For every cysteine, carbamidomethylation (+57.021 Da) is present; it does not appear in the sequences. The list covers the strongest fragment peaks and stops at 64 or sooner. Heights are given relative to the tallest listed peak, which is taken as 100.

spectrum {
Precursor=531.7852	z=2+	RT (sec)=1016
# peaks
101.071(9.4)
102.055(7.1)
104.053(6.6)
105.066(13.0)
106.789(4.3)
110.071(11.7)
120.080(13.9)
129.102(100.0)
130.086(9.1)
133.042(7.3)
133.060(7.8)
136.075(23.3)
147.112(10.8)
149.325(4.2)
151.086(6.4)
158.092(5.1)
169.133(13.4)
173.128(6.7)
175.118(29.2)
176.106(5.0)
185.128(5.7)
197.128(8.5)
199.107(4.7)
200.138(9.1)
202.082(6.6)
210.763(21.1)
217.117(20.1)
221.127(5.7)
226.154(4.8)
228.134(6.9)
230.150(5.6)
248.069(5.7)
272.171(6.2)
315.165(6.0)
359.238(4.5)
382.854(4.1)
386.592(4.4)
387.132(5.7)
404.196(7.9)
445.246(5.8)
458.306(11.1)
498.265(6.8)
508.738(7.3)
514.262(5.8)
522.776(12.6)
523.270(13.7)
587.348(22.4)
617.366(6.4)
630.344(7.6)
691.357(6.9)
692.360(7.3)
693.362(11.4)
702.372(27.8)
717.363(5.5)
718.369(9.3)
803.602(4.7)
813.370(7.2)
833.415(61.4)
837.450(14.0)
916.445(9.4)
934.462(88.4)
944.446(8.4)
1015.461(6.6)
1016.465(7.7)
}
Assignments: immonium E (102.06), immonium M (104.05), y1-NH3 (158.09), y1 (175.12), b2 (230.15), y3 (359.24), y4 (458.31), parent-H2O++ (522.78), parent-NH3++ (523.27), y5 (587.35), y6 (702.37), y7 (833.42), y8-H2O (916.45), y8 (934.46)
Call: KTMDEVIAR (confidence 99%)
Formula: C44H79N13O15S; Calculated monoisotopic mass: 1061.5539 Da; Precursor mass error: +1.8 ppm; Intensity explained: 38%; Bond coverage: 7 of 8; From protein: Retinal dehydrogenase 1-like (LOC116289168, A0A6P8HH62); Position in protein: 399-407; Neutral mass: 1061.556 Da; Termini: one end was not made by the enzyme

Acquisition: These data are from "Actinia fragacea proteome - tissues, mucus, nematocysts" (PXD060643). The sample was prepared from Actinia fragacea. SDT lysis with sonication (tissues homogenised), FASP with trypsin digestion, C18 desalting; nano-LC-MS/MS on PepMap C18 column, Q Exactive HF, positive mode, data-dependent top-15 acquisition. Experimental condition: extract: SDT buffer protein extract, trypsin digest. The sample was digested using trypsin. Spectra from Q Exactive HF.